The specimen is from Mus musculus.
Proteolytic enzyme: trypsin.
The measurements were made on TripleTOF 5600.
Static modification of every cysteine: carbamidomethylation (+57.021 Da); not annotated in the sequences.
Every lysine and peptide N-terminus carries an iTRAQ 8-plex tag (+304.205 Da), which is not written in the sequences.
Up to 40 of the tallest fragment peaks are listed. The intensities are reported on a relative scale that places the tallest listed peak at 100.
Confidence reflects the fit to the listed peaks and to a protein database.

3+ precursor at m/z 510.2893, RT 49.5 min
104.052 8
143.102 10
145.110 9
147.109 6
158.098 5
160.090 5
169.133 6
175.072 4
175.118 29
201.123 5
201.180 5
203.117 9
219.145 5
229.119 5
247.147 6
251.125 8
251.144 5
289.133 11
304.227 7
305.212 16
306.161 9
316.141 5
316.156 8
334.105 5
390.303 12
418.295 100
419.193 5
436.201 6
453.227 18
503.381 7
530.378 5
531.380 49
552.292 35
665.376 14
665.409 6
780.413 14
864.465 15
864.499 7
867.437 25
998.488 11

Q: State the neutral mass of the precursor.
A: In daltons, 1527.846, from (m/z − 1.00728) × 3.

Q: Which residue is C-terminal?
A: R (arginine).

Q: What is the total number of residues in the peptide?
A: Residues: 10.

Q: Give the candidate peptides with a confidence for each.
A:
1. LLMSDIVFMR [secure]

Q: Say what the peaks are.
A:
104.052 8 imm(M)
143.102 10 none
145.110 9 none
147.109 6 none
158.098 5 none
160.090 5 none
169.133 6 none
175.072 4 none
175.118 29 y1+
201.123 5 internal DI-CO
201.180 5 none
203.117 9 none
219.145 5 none
229.119 5 internal DI
247.147 6 none
251.125 8 none
251.144 5 none
289.133 11 y2-NH3+
304.227 7 none
305.212 16 intact tag
306.161 9 y2+
316.141 5 none
316.156 8 none
334.105 5 internal MSD
390.303 12 a1+
418.295 100 b1+
419.193 5 none
436.201 6 y3-NH3+
453.227 18 y3+
503.381 7 a2+
530.378 5 none
531.380 49 b2+
552.292 35 y4+
665.376 14 y5+
665.409 6 none
780.413 14 y6+
864.465 15 b5+
864.499 7 none
867.437 25 y7+
998.488 11 y8+

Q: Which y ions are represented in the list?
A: y1, y2, y3, y4, y5, y6, y7 and y8.

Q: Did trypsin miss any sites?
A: Zero.